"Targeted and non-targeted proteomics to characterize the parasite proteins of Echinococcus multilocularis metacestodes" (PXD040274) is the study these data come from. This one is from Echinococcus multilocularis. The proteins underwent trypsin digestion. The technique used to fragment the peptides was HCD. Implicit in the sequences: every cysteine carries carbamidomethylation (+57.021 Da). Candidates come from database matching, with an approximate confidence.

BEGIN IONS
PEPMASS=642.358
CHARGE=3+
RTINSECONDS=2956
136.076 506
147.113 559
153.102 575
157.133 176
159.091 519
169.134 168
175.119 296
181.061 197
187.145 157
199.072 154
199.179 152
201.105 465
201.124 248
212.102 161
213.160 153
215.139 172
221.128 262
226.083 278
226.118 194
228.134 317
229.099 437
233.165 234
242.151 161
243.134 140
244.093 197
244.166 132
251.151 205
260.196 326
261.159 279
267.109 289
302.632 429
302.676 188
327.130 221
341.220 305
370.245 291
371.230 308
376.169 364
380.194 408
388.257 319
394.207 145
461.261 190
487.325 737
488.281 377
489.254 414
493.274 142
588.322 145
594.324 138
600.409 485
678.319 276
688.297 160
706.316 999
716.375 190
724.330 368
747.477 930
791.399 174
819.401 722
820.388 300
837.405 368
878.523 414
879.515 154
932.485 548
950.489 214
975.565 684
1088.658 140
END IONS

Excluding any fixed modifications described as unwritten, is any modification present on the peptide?
No, nothing to report.

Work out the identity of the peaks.
706.316 [b6-H2O] | 747.477 [y6] | 487.325 [y4] | 819.401 [b7-H2O] | 975.565 [y8] | 147.113 [y1] | 932.485 [b8-H2O] | 600.409 [y5] | 201.105 [internal PM-CO] | 229.099 [internal PM] | 878.523 [y7] | 489.254 [internal LPMF] | 380.194 [internal IEH] | 488.281 [y8 2+] | 724.330 [b6] | 837.405 [b7] | 376.169 [internal PMF] | 260.196 [y2] | 388.257 [y3] | 228.134 [internal VQ] | 371.230 [y3-NH3] | 341.220 [internal LVQ] | 820.388 [b7-NH3] | 370.245 [y3-H2O] | 267.109 [internal EH] | 261.159 [internal FL] | 226.083 [b2-H2O] | 233.165 [internal FL-CO] | 327.130 [b3-H2O] | 950.489 [b8] | 251.151 [internal HL] | 244.093 [b2] | 215.139 [internal TI] | 242.151 [internal QL] | 187.145 [internal TI-CO] | 213.160 [internal LV] | 588.322 [internal PMFLV] | 493.274 [internal IEHL] | 1088.658 [y9] | 243.134 [internal IE] | 244.166 [y4 2+]

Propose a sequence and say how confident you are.
ENTIEHLLPMFLVQLK [confident]